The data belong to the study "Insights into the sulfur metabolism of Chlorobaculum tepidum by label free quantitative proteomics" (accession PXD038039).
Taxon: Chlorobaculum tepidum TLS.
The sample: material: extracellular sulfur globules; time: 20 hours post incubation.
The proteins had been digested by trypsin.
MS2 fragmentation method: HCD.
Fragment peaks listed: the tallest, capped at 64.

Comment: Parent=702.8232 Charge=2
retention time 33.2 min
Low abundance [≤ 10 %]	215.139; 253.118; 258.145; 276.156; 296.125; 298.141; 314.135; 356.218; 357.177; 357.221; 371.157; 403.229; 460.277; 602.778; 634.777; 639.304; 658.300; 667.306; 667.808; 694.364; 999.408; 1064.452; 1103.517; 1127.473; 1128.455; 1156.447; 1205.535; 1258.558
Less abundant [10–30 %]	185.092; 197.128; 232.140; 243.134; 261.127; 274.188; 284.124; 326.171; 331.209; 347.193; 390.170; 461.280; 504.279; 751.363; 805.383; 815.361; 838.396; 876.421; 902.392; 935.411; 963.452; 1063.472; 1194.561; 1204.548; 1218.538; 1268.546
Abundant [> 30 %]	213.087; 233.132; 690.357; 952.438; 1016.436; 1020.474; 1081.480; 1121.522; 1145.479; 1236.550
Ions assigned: 274.188 y2 | 284.124 b3 | 296.125 int PDT-H2O | 314.135 int PDT | 371.157 int PDTG | 403.229 y3 | 504.279 y4 | 658.300 y12-H2O++ | 667.306 y12++ | 667.808 y12++ iso1 | 690.357 y5 | 805.383 y6 | 876.421 y7 | 963.452 y8 | 1020.474 y9 | 1103.517 y10-H2O | 1121.522 y10 | 1218.538 y11-H2O | 1236.550 y11
Hits:
  APDTGSADWTEVR (99%)
Formula: C59H89N17O23
Calculated mass: 1403.6317 Da
Error: +0.1 ppm
Cleavages seen: 11 of 12
From protein: Glycine--tRNA ligase (glyQS, Q8KAB1)
Location: 146-158
Organism: Chlorobaculum tepidum
Neutral mass: 1403.632 Da